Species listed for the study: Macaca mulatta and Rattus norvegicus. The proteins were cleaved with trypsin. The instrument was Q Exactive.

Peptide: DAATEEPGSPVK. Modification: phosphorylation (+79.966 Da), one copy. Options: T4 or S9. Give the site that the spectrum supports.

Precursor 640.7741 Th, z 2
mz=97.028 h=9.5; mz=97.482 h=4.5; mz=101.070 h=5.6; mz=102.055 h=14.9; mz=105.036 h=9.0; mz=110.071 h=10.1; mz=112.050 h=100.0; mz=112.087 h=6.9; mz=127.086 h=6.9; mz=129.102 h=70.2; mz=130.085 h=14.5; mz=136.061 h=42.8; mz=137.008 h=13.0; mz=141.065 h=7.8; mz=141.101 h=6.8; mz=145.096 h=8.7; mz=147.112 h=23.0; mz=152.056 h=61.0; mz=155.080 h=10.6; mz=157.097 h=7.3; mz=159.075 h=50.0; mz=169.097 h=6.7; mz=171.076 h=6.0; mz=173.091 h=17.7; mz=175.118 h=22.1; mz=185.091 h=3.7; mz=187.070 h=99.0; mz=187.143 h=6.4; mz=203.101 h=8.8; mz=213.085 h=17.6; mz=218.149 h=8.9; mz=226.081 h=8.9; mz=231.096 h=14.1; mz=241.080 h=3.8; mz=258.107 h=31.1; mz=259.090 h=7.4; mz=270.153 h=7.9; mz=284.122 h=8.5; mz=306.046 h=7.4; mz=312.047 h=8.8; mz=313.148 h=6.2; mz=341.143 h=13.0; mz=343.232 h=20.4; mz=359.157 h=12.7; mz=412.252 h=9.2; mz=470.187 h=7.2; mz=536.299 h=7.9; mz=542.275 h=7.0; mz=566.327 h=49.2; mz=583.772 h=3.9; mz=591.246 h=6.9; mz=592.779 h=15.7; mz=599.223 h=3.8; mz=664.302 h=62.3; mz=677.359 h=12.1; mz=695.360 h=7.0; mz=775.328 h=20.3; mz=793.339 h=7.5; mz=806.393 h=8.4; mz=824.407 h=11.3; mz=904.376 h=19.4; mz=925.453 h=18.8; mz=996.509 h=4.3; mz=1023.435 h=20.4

Evidence: b4 at 359.157, y6 at 664.302 and y7 at 793.339. Fits S9. Does not fit T4. S9 bears the modification, and the peptide is DAATEEPGS[Phospho]PVK.

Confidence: very high, 99%
Peak assignments: 147.11 (y1) | 343.23 (y3) | 664.30 (y6) | 793.34 (y7) | 1023.44 (y9) | 187.07 (b2) | 258.11 (b3) | 359.16 (b4) | 129.10 (y1-H2O) | 130.09 (y1-NH3) | 412.25 (y4-H3PO4) | 566.33 (y6-H3PO4) | 775.33 (y7-H2O) | 824.41 (y8-H3PO4) | 904.38 (y8-H2O) | 925.45 (y9-H3PO4) | 341.14 (b4-H2O) | 470.19 (b5-H2O) | 599.22 (b6-H2O) | 159.08 (a2) | 127.09 (int. PG-CO) | 145.10 (int. AT-CO) | 155.08 (int. PG) | 173.09 (int. AT) | 203.10 (int. TE-CO) | 213.09 (int. TE-H2O) | 231.10 (int. TE) | 241.08 (int. EE-H2O) | 259.09 (int. EE) | 284.12 (int. EPG) | 102.06 (E immonium)